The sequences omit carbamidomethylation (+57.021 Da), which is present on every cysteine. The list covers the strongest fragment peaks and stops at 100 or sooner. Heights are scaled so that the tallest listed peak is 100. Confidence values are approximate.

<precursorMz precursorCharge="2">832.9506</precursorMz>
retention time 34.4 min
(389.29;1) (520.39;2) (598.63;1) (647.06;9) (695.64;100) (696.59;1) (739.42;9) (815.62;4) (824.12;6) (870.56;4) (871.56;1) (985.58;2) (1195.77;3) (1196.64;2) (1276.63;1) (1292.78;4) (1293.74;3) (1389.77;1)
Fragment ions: 389.29: y3; 647.06: y12 2+; 695.64: y13 2+; 824.12: precursor-H2O 2+; 870.56: y8; 871.56: y8 13C; 985.58: y9; 1195.77: y11; 1196.64: y11 13C; 1276.63: b13; 1292.78: y12; 1293.74: y12 13C; 1389.77: b14
Best candidate: GMSPPPLDAPLSIIEK - fairly high, 90%
Molecular formula: C75H125N17O23S
Calculated monoisotopic mass: 1663.8855 Da
Error: +0.7 ppm
Bond coverage: 7 of 15
Species: Arabidopsis thaliana
Measured neutral mass: 1663.887 Da

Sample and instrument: Derived from Arabidopsis thaliana. Sample details: material: recombinant phototropin2 protein. The protease here was trypsin. These are CID spectra acquired on LTQ Orbitrap. Fragment masses are of low resolution, good to about 0.5 m/z.